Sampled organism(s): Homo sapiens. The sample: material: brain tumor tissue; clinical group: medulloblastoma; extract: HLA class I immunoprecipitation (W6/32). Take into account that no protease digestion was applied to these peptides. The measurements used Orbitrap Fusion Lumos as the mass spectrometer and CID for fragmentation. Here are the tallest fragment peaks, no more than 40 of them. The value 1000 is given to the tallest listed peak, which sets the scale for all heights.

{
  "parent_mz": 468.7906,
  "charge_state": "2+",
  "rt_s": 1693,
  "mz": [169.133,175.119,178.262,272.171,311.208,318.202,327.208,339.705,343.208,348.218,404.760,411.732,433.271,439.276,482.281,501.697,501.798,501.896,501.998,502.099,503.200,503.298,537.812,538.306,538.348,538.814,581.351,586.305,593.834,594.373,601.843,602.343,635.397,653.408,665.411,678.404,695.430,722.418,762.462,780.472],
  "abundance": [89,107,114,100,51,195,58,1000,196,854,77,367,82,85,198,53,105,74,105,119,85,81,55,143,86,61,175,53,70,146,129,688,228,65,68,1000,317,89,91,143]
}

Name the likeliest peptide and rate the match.
- AGIPVRAPR (prob. 99%)

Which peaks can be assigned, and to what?
y1+ 175.12, y2+ 272.17, y3+ 343.21, y6+ 695.43, y6++ 348.22, y7++ 404.76, y8++ 433.27, b6+ 594.37, b7+ 665.41, b8+ 762.46, y4-NH3+ 482.28, y5-NH3+ 581.35, y6-NH3+ 678.40, y6-NH3++ 339.71

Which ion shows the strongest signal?
m/z 678.404 is identified as y6-NH3+, representing the last 6 residues (PVRAPR), charge 1+ after loss of ammonia.

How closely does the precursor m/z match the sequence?
Theory gives m/z 468.7905; the error is then +0.2 ppm.